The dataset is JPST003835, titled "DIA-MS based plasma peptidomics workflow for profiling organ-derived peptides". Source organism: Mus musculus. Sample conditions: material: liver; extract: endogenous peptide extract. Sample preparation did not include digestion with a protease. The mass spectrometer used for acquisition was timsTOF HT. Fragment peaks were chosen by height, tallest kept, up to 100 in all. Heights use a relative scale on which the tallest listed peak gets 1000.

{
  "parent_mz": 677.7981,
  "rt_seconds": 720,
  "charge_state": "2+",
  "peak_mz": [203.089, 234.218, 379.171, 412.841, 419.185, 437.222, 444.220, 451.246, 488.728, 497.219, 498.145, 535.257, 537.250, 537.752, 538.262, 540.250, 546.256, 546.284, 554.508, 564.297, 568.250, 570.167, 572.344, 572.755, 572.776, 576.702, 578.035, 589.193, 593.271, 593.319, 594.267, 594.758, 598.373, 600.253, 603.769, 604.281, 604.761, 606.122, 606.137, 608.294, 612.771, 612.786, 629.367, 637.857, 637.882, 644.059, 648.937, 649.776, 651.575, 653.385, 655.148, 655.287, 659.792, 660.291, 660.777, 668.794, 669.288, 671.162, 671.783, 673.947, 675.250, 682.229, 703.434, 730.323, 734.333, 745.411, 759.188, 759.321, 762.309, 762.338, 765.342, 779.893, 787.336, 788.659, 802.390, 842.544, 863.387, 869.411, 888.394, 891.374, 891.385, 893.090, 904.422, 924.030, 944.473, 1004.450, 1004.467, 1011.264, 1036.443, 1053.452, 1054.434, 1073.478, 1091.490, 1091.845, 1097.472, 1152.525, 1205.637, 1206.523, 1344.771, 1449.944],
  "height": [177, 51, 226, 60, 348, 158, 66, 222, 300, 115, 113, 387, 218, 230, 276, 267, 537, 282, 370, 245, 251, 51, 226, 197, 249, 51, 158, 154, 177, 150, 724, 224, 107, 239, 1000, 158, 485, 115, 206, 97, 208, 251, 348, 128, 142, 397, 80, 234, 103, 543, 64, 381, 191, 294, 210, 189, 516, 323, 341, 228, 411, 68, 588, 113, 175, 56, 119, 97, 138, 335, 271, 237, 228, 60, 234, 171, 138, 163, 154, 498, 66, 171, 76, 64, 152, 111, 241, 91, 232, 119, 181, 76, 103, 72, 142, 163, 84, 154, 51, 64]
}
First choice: AMVEHGHELSNM
Confidence: secure
Other contenders: n/a
Calculated mass: 1353.5806 Da; Precursor mass error: +0.8 ppm; Bond coverage: 8 of 11; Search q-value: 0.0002; Protein's organism: Mus musculus; Observed mass: 1353.582 Da; Residues whose order the peaks leave open: A1-M2, E4-H5, N11-M12
Fragment ions: b11-H2O(2+) at 594.27, b10(2+) at 546.26, precursor-NH3(2+) at 669.29, b8 at 891.37, b7 at 762.34, b5 at 568.25, b9 at 1004.47, b10-H2O(2+) M+1 at 537.75, y7 at 787.34, b11-NH3(2+) at 594.76, b10-H2O(2+) at 537.25, precursor-H2O(2+) at 668.79, b2 at 203.09, y5 at 593.27, y10 at 1152.53, a8 at 863.39, y9 at 1053.45, int. MVEH at 497.22, y6 at 730.32, b10 at 1091.49, b10-H2O at 1073.48